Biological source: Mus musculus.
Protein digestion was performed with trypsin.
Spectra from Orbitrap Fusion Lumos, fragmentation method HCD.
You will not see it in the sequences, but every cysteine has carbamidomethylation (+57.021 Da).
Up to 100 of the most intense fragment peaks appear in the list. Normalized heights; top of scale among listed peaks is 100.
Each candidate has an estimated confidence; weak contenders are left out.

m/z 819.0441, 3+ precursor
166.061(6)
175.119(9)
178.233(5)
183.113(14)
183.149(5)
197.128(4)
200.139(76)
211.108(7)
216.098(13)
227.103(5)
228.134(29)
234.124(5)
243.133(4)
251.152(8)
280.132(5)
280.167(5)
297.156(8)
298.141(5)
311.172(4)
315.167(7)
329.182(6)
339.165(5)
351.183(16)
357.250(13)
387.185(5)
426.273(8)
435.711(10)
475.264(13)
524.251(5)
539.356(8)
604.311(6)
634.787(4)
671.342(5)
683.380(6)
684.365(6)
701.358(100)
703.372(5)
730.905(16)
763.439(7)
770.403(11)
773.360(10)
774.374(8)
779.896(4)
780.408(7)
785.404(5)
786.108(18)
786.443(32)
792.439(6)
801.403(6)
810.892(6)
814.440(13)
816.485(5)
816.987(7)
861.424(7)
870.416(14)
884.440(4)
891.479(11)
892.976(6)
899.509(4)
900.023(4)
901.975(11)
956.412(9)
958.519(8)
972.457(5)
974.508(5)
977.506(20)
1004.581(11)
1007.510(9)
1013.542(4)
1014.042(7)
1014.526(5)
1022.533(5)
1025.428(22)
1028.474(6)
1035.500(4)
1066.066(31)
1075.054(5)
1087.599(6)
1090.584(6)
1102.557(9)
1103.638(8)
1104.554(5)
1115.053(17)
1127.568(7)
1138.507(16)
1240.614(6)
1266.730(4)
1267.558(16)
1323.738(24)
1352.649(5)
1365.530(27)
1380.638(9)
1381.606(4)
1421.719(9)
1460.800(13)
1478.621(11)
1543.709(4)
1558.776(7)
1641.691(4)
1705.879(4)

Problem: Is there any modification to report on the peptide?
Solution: Yes, cyclisation to pyroglutamate on the N-terminus and phosphorylation on S10.

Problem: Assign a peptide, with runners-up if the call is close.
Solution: (-17.03)-QNSATERADS(+79.97)IEIYIPEAQTR - fairly high, 85% or (-17.03)-QNS(+79.97)ATERADSIEIYIPEAQTR - very low, 10% or (-17.03)-QNSAT(+79.97)ERADSIEIYIPEAQTR - very low, 5%
The doubt is over which residue is modified.

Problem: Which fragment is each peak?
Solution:
y1+	175.12
int PEA-H2O	280.13
int PEA	298.14
y6++	351.18
y4+	475.26
y5+	604.31
y6+	701.36
y7+	814.44
b9+	956.41
y8+	977.51
b10-H3PO4+	1025.43
y9+	1090.58
b11-H3PO4+	1138.51
b12-H3PO4+	1267.56
b12+	1365.53
b13-H3PO4+	1380.64
b13+	1478.62
b14-H3PO4+	1543.71
b14+	1641.69

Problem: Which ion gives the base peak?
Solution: The ion at m/z 701.358 is y6+, corresponding to the last 6 residues (PEAQTR), charge 1+.

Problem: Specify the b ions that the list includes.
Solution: b9, b12, b13 and b14.

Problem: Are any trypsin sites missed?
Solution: The count is 1, after R7.